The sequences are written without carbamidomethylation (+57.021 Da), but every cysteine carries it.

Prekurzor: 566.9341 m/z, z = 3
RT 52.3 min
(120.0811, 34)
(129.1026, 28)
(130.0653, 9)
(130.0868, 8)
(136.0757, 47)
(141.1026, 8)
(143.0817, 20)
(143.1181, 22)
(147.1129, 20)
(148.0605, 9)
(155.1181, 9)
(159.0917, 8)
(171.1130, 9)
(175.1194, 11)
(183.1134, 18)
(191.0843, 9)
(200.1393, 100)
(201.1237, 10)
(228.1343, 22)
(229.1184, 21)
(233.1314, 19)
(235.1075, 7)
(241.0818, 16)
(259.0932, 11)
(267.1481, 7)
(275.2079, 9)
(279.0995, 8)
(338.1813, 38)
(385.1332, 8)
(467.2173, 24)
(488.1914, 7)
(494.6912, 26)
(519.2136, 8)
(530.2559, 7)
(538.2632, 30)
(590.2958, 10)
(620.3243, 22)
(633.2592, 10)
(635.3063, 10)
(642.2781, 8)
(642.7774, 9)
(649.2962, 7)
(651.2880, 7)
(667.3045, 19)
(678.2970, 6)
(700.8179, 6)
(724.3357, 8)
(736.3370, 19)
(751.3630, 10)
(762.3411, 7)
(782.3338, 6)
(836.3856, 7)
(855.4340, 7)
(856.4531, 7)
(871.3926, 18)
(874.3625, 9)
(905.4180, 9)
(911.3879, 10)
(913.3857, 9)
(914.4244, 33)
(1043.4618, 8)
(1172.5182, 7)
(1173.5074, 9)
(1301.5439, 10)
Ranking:
1. NIAVEEEYMTDEKK, probability 0.99
Chemical formula: C72H115N17O28S | Share of listed intensity explained: 39% | Backbone bonds with an ion: 10 of 13
Annotation:
(120.0811, 34) [n/a]
(129.1026, 28) [y1-H2O]
(130.0653, 9) [n/a]
(130.0868, 8) [y1-NH3]
(136.0757, 47) [imm Y]
(141.1026, 8) [n/a]
(143.0817, 20) [n/a]
(143.1181, 22) [n/a]
(147.1129, 20) [y1]
(148.0605, 9) [n/a]
(155.1181, 9) [n/a]
(159.0917, 8) [n/a]
(171.1130, 9) [n/a]
(175.1194, 11) [n/a]
(183.1134, 18) [n/a]
(191.0843, 9) [n/a]
(200.1393, 100) [a2]
(201.1237, 10) [n/a]
(228.1343, 22) [b2]
(229.1184, 21) [n/a]
(233.1314, 19) [n/a]
(235.1075, 7) [n/a]
(241.0818, 16) [n/a]
(259.0932, 11) [n/a]
(267.1481, 7) [n/a]
(275.2079, 9) [y2]
(279.0995, 8) [n/a]
(338.1813, 38) [n/a]
(385.1332, 8) [n/a]
(467.2173, 24) [n/a]
(488.1914, 7) [n/a]
(494.6912, 26) [n/a]
(519.2136, 8) [n/a]
(530.2559, 7) [n/a]
(538.2632, 30) [n/a]
(590.2958, 10) [n/a]
(620.3243, 22) [y5]
(633.2592, 10) [n/a]
(635.3063, 10) [n/a]
(642.2781, 8) [y10-H2O^2]
(642.7774, 9) [y10-NH3^2]
(649.2962, 7) [n/a]
(651.2880, 7) [y10^2]
(667.3045, 19) [n/a]
(678.2970, 6) [n/a]
(700.8179, 6) [y11^2]
(724.3357, 8) [n/a]
(736.3370, 19) [y12^2]
(751.3630, 10) [y6]
(762.3411, 7) [n/a]
(782.3338, 6) [n/a]
(836.3856, 7) [n/a]
(855.4340, 7) [n/a]
(856.4531, 7) [n/a]
(871.3926, 18) [n/a]
(874.3625, 9) [n/a]
(905.4180, 9) [n/a]
(911.3879, 10) [n/a]
(913.3857, 9) [n/a]
(914.4244, 33) [y7]
(1043.4618, 8) [y8]
(1172.5182, 7) [y9]
(1173.5074, 9) [n/a]
(1301.5439, 10) [y10]

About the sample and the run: Organism(s): Homo sapiens. Experimental condition: material: peripheral blood mononuclear cell nuclear extract; treatment: none (nuclear proteome); extract: nuclear extract, FASP digest; method: label-free, SAX fractionation; fraction: SAX pH 4. Fragmentation: HCD.